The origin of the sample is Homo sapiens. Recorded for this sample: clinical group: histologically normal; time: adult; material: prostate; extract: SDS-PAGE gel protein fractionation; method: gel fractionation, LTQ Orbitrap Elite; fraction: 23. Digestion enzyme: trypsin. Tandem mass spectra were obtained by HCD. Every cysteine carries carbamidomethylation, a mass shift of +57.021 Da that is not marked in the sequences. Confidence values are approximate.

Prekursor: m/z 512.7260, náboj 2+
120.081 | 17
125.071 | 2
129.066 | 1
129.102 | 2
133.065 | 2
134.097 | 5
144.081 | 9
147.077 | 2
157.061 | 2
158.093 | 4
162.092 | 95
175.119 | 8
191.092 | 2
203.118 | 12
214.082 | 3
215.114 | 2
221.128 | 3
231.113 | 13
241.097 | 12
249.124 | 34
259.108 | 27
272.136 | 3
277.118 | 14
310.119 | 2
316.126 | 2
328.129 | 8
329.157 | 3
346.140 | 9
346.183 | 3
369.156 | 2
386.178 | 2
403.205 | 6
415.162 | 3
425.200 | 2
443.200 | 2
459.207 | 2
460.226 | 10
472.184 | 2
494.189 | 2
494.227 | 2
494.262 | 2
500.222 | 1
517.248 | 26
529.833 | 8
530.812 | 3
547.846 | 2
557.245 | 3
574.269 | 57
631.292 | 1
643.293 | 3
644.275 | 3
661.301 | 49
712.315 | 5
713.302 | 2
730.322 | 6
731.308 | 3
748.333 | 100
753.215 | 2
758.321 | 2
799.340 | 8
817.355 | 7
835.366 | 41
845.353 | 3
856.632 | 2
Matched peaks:
F immonium: 120.081
y1-NH3: 158.093
a1: 162.092
y1: 175.119
y2-NH3: 215.114
a2: 249.124
b2-H2O: 259.108
y3-NH3: 272.136
b2: 277.118
y4-NH3: 329.157
b3-H2O: 346.140
y4: 346.183
y5-NH3: 386.178
y5: 403.205
y6-NH3: 443.200
y6: 460.226
y7-NH3: 500.222
y7: 517.248
y8-NH3: 557.245
y8: 574.269
y9-H2O: 643.293
y9-NH3: 644.275
y9: 661.301
y10-H2O: 730.322
y10-NH3: 731.308
y10: 748.333
y11-H2O: 817.355
y11: 835.366
Rank 1: [Acetyl]-FSSSGGGGGGGR [high, 99%]
Error: +0.4 ppm | Explained intensity: 80% | Bonds covered: 9 of 11 | Precursor neutral mass: 1023.437 Da